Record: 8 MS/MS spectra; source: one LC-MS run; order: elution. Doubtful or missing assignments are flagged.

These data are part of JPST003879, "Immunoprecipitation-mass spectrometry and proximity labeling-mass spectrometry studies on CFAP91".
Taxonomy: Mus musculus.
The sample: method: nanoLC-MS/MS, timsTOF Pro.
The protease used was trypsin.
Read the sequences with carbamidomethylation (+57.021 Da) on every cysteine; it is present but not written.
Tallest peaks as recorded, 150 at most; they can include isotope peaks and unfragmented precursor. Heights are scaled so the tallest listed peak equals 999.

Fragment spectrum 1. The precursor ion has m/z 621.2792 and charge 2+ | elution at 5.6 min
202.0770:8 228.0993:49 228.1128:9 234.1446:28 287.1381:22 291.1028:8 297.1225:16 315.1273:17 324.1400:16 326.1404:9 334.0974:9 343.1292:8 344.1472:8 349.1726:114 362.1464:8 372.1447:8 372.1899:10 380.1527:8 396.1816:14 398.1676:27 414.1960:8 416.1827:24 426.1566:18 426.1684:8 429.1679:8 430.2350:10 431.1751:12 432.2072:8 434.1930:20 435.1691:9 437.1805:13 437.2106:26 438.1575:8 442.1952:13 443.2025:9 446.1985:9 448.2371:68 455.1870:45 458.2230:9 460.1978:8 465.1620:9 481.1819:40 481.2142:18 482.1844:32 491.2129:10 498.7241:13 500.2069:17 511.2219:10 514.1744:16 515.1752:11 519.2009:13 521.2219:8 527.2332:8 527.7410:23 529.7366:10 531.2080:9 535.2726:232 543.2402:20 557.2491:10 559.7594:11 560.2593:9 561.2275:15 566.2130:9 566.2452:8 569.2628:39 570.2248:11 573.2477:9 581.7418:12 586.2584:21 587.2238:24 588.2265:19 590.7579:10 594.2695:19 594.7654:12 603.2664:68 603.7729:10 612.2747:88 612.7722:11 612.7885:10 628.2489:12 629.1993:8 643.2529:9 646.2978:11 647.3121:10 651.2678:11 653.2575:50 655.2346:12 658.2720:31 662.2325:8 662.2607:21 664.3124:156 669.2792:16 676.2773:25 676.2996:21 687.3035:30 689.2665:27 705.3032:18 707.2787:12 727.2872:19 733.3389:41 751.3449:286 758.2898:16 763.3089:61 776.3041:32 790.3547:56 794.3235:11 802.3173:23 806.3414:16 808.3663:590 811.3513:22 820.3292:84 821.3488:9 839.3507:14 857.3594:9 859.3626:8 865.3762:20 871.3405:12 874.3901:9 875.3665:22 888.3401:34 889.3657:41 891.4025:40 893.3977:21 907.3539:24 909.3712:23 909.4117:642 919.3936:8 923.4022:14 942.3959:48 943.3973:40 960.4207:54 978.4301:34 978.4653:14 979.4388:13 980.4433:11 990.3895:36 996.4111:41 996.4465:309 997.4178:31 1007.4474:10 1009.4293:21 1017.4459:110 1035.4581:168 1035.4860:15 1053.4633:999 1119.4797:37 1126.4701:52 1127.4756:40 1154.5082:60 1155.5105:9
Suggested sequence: STGSTGSESVDSK, firm
PTMs: none; Source protein: Cylicin-1 (Cylc1, A0A1B0GR13); Order not shown by the fragments: S12-K13
Assigned peaks: 1053.4633: y11, 909.4117: y9, 808.3663: y8, 996.4465: y10, 751.3449: y7, 535.2726: y5, 1035.4581: y11-H2O, 664.3124: y6, 349.1726: y3, 612.2747: precursor-H2O^2+, 448.2371: y4, 1154.5082: y12, 790.3547: y8-H2O, 228.0993: b3-H2O, 733.3389: y7-H2O, 891.4025: y9-H2O, 990.3895: b11-H2O, 978.4301: y10-H2O, 776.3041: b9-H2O, 234.1446: y2, 689.2665: b8-H2O, 416.1827: b5-H2O, 875.3665: b10-H2O, 893.3977: b10, 434.1930: b5, 315.1273: b4-H2O, 396.1816: y8-NH3^2+, 498.7241: y10^2+, 979.4388: y10-H2O iso1, 431.1751: int. ESVD, 707.2787: b8, 646.2978: y6-H2O, 794.3235: b9, 980.4433: y10-H2O iso2, 612.7722: precursor-H2O^2+ iso1, 430.2350: y4-H2O, 491.2129: b6, 1155.5105: y12 iso1, 446.1985: y9-H2O^2+, 527.2332: y11^2+

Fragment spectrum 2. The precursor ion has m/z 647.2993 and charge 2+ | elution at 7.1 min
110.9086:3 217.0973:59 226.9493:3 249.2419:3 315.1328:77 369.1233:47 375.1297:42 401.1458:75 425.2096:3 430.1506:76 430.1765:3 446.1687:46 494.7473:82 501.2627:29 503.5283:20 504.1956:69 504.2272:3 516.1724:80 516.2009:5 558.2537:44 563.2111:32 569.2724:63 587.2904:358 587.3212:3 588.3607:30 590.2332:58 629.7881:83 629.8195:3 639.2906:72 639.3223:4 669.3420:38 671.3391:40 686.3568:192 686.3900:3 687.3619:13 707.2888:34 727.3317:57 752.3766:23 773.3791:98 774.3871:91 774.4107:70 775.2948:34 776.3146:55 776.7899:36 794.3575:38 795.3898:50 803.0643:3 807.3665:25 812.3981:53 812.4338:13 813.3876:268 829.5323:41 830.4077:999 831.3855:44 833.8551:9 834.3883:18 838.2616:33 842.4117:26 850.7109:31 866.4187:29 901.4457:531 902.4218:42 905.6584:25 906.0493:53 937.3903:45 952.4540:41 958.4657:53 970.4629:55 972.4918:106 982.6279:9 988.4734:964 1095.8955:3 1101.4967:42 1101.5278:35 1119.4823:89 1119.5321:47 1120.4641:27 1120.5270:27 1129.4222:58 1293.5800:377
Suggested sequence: SSMSAGSVSSHTR, firm
PTMs: none; Source protein: Predicted gene, 57848 (Tsc22d4, Q3U1U6); Order not shown by the fragments: S9-T12
Assigned peaks: 830.4077: y8, 988.4734: y10, 901.4457: y9, 1293.5800: precursor, 587.2904: y5, 813.3876: y8-NH3, 686.3568: y6, 773.3791: y7, 774.3871: y7 iso1, 1119.4823: b12, 494.7473: y10^2+, 569.2724: y5-H2O, 590.2332: b7-H2O, 776.3146: b9-H2O, 970.4629: y10-H2O, 812.3981: y8-H2O, 1119.5321: y11, 446.1687: b5-H2O, 375.1297: b4-H2O, 1101.4967: y11-H2O, 669.3420: y6-NH3, 707.2888: b8, 1120.5270: y11 iso1, 687.3619: y6 iso1

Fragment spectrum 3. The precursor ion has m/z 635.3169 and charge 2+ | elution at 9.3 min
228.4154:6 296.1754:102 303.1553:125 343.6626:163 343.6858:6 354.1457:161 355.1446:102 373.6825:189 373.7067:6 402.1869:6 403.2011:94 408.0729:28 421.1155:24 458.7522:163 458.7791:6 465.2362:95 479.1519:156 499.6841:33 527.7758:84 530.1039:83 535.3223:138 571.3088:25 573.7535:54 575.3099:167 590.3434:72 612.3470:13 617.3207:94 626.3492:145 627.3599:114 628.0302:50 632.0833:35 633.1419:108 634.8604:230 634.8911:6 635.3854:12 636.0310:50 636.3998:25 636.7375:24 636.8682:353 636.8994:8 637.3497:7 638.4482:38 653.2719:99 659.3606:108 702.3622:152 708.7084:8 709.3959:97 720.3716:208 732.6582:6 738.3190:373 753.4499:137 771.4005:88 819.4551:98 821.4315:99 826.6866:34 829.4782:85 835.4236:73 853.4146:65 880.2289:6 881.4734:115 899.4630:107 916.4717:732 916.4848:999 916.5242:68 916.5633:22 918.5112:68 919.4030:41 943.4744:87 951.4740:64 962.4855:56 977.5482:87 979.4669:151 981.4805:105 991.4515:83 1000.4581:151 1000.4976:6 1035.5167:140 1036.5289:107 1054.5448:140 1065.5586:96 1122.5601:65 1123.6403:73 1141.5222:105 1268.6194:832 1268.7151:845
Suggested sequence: TDHPVMGIQSGK, good
PTMs: none; Source protein: Enkurin (Enkur, Q6SP97); Order not shown by the fragments: T1-H3, M6-G7, I8-Q9, S10-K12
Assigned peaks: 916.4848: y9, 738.3190: b7, 720.3716: y7, 458.7522: y9^2+, 354.1457: b3, 702.3622: y7-H2O, 979.4669: b9, 899.4630: y9-NH3, 819.4551: y8, 951.4740: a9, 571.3088: y6-H2O

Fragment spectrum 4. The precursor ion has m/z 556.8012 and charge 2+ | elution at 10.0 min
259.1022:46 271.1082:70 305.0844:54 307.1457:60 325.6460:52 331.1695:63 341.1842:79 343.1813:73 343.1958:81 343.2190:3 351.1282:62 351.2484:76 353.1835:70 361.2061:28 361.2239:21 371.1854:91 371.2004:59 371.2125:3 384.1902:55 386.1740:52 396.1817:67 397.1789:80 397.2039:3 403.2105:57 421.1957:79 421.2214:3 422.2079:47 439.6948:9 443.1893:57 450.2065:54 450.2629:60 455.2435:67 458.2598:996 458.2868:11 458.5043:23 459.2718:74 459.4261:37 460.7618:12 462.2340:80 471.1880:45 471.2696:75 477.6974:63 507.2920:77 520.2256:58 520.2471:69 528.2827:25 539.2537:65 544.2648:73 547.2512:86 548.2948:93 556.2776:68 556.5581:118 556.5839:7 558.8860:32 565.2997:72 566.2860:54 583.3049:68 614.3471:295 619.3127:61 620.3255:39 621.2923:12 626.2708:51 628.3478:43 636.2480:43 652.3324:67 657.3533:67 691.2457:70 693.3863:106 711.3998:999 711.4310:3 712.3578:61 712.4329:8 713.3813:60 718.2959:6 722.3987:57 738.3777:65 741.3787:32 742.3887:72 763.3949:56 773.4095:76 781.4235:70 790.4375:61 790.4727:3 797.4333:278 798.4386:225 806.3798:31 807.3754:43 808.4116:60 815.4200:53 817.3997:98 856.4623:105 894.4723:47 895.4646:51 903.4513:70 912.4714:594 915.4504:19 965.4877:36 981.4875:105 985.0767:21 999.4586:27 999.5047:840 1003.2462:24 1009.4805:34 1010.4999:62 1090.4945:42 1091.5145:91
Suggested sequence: LSGGSPGVPVDK, good
PTMs: none; Source protein: Monofunctional C1-tetrahydrofolate synthase, mitochondrial (Mthfd1l, Q3V3R1); Order not shown by the fragments: G3-S5, G7-V8, V10-K12
Assigned peaks: 711.3998: y7, 458.2598: y4, 999.5047: y11, 912.4714: y10, 614.3471: y6, 693.3863: y7-H2O, 981.4875: y11-H2O, 343.1958: y3-H2O, 361.2061: y3

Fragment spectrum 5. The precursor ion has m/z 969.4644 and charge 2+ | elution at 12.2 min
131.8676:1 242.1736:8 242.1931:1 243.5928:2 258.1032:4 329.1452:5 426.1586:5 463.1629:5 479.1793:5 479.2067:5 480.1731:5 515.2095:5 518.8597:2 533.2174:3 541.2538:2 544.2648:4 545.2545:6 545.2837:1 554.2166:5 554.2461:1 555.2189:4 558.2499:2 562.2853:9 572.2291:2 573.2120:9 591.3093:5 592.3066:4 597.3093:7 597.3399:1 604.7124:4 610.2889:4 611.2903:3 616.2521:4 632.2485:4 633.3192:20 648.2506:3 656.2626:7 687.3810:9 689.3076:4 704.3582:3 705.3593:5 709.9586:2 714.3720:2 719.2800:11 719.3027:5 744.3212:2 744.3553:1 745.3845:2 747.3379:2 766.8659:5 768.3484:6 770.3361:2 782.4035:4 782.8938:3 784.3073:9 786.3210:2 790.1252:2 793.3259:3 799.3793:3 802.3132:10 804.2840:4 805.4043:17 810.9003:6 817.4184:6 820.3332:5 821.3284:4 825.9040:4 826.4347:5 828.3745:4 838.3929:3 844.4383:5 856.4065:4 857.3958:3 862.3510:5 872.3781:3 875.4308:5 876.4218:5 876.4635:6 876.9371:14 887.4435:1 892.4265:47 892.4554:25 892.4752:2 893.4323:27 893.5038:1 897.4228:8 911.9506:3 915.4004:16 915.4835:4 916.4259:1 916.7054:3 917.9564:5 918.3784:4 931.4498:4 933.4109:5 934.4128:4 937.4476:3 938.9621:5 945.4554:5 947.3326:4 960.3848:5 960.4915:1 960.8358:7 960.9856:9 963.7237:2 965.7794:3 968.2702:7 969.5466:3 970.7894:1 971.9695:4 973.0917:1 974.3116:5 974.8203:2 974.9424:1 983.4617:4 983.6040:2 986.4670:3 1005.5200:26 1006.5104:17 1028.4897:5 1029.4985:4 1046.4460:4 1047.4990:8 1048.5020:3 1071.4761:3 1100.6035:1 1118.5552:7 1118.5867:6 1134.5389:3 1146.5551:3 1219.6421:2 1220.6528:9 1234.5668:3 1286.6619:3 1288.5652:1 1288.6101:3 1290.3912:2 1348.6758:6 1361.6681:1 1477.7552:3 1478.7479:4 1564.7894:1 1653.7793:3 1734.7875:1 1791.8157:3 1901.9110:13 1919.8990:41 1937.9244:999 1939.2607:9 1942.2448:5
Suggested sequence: DATSSQETLLSTAADKDGK, good
PTMs: none; Source protein: Cylicin-2 (Cylc2, A0A571BEE2); Order not shown by the fragments: A2-T3, S4-E7, L10-S11, D15-D17
Assigned peaks: 1937.9244: precursor, 1005.5200: y10, 633.3192: y6, 805.4043: y8, 915.4004: b9-H2O, 719.2800: b7, 802.3132: b8-H2O, 573.2120: b6-NH3, 562.2853: y5, 545.2545: y5-NH3, 933.4109: b9, 1028.4897: b10-H2O, 820.3332: b8, 934.4128: b9 iso1, 1029.4985: b10-H2O iso1, 825.9040: y16^2+, 911.9506: y18^2+, 1234.5668: b12, 704.3582: y7, 1791.8157: b18, 572.2291: b6-H2O, 1219.6421: y12, 1734.7875: b17

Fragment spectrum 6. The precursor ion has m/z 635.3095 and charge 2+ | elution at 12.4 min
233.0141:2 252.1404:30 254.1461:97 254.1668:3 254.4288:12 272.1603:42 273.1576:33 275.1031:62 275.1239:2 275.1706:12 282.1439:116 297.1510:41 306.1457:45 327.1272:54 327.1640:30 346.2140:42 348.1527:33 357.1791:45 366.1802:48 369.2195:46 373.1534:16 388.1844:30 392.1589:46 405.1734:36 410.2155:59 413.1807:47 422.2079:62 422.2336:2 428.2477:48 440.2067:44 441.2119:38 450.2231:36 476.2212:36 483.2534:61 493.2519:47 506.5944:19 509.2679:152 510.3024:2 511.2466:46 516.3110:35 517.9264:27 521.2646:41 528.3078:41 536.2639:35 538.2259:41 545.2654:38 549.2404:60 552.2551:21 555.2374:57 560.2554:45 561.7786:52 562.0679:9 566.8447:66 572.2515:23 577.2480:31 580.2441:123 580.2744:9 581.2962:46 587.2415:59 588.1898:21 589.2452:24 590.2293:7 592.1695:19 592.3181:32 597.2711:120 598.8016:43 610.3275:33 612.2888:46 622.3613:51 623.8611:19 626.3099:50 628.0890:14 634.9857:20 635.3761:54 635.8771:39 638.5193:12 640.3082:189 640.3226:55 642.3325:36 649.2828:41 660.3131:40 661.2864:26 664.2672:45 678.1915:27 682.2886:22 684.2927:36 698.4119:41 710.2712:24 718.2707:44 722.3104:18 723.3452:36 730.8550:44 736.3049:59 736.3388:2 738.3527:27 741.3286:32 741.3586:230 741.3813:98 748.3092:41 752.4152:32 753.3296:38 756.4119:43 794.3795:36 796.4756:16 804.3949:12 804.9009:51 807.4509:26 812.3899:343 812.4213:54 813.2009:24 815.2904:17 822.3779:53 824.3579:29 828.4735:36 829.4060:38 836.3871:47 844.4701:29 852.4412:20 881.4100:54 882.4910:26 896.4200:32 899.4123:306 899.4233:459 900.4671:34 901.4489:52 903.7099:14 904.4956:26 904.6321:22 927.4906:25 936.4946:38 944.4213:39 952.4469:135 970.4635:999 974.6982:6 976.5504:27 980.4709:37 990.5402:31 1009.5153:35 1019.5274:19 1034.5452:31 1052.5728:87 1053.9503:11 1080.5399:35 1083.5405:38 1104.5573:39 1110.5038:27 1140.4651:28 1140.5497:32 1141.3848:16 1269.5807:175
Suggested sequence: EGIASATMYAGAK, firm
PTMs: none; Source protein: Cytosolic 5'-nucleotidase 1B (Nt5c1b, Q91YE9); Order not shown by the fragments: G11-K13
Assigned peaks: 970.4635: y10, 899.4233: y9, 812.3899: y8, 741.3586: y7, 640.3082: y6, 509.2679: y5, 952.4469: y10-H2O, 282.1439: b3-H2O, 881.4100: y9-H2O, 561.7786: y12-H2O^2+, 626.3099: precursor-H2O^2+, 511.2466: b6-H2O, 612.2888: b7-H2O, 440.2067: b5-H2O, 272.1603: a3, 346.2140: y4, 1083.5405: y11, 450.2231: y9^2+, 723.3452: y7-H2O, 794.3795: y8-H2O, 1140.5497: y12, 275.1706: y3

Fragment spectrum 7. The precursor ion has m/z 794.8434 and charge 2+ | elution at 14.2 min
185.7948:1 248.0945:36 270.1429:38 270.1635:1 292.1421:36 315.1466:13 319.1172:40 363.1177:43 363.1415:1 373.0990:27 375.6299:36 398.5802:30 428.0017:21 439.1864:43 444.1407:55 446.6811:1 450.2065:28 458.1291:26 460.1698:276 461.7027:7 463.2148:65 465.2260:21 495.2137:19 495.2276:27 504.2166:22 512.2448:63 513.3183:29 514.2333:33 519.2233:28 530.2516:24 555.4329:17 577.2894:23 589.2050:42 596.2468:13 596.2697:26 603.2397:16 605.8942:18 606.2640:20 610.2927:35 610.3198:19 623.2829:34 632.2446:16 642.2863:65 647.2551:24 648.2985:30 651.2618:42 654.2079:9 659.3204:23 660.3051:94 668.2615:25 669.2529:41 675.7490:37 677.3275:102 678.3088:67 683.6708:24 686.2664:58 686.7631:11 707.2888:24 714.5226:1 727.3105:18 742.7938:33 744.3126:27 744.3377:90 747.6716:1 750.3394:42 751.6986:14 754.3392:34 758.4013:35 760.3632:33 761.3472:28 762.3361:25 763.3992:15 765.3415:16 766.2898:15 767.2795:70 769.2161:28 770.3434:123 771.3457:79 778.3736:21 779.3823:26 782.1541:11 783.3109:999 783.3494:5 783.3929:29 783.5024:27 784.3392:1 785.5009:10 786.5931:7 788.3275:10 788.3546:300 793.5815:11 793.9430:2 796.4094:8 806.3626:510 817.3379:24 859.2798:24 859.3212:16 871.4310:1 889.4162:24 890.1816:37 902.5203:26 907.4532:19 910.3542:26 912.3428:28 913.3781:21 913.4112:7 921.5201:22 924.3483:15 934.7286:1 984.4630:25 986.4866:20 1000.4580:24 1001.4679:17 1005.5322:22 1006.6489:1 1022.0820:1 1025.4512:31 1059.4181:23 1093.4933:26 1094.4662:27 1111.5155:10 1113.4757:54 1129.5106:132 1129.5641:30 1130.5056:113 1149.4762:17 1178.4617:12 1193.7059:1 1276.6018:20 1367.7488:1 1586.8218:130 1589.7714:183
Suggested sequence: QGGTSVFEPPEPDDN, firm
PTMs: none; Source protein: Histone H2A-Bbd type 1 (H2ab1, Q9CQ70); Order not shown by the fragments: Q1-V6, D13-N15
Assigned peaks: 783.3109: y7, 806.3626: b8, 788.3546: b8-H2O, 460.1698: y4, 1129.5106: b11, 1130.5056: b11 iso1, 677.3275: b7, 660.3051: b7-NH3, 463.2148: int. SVFE, 512.2448: b6-H2O, 686.2664: y6, 363.1177: y3, 651.2618: int. PPEPDD, 589.2050: y5, 912.3428: y8, 668.2615: y6-H2O, 1000.4580: b10, 530.2516: b6, 659.3204: b7-H2O, 1059.4181: y9, 778.3736: a8, 1001.4679: b10 iso1, 766.2898: y7-NH3, 1111.5155: b11-H2O

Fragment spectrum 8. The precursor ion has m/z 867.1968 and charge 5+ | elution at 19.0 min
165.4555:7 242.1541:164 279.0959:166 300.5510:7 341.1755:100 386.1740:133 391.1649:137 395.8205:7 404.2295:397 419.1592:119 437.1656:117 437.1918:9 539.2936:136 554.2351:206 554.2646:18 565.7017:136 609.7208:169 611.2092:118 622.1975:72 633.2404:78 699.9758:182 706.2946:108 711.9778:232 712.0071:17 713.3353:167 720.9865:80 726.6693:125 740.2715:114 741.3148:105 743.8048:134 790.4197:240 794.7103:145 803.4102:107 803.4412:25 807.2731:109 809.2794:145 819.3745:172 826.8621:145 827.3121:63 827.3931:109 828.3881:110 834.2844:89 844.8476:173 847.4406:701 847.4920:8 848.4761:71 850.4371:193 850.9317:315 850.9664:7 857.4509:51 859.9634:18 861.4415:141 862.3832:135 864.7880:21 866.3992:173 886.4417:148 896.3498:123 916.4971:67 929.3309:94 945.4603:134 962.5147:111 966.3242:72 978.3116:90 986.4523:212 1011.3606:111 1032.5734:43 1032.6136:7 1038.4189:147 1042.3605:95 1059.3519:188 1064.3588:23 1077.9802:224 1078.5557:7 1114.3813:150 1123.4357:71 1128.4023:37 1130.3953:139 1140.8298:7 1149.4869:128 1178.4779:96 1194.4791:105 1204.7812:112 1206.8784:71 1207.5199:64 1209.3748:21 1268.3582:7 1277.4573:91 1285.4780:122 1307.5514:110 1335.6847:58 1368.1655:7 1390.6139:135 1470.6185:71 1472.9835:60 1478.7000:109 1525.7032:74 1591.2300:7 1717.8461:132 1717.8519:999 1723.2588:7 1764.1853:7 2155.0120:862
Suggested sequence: none found